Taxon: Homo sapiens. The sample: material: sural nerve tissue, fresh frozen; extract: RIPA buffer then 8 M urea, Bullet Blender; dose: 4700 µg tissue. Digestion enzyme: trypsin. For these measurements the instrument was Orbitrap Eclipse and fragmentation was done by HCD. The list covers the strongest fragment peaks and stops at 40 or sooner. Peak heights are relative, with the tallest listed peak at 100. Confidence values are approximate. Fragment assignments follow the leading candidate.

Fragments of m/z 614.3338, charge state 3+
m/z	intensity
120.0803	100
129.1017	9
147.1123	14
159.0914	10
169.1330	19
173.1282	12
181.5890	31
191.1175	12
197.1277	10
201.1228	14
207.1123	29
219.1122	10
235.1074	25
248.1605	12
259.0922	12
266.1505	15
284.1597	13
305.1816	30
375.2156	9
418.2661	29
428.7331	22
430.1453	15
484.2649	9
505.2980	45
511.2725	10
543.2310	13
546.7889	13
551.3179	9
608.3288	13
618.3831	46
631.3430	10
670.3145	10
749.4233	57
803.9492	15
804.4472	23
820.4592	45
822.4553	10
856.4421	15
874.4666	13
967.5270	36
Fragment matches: imm. F = 120.0803 | y1-H2O = 129.1017 | y1 = 147.1123 | int(PV-CO) = 169.1330 | int(AF-CO) = 191.1175 | int(PV) = 197.1277 | y4-NH3++ = 201.1228 | a2 = 207.1123 | int(AF) = 219.1122 | b2 = 235.1074 | y2 = 248.1605 | int(SPV-H2O) = 266.1505 | int(SPV) = 284.1597 | y3 = 305.1816 | y7++ = 375.2156 | y4 = 418.2661 | y9++ = 484.2649 | y5 = 505.2980 | y10-NH3++ = 511.2725 | precursor-H2O+++ = 608.3288 | y6 = 618.3831 | b6 = 631.3430 | y7 = 749.4233 | y16++ = 803.9492 | y16++ iso1 = 804.4472 | y8 = 820.4592 | b9 = 874.4666 | y9 = 967.5270
Peptide: FSPVSIATAFAMLSLGTK (prob. 99%)
PTMs: none; Formula: C85H137N19O24S; Monoisotopic mass: 1839.9805 Da; Error: -0.5 ppm; Matched intensity: 79%; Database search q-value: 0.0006; Protein: Alpha-1-antitrypsin (SERPINA1, P01009); Protein positions: 76-93; Organism: Homo sapiens; Termini: one end was not made by the enzyme; Order not fixed by the main ion series: F1-S2, P3-I6, A7-A9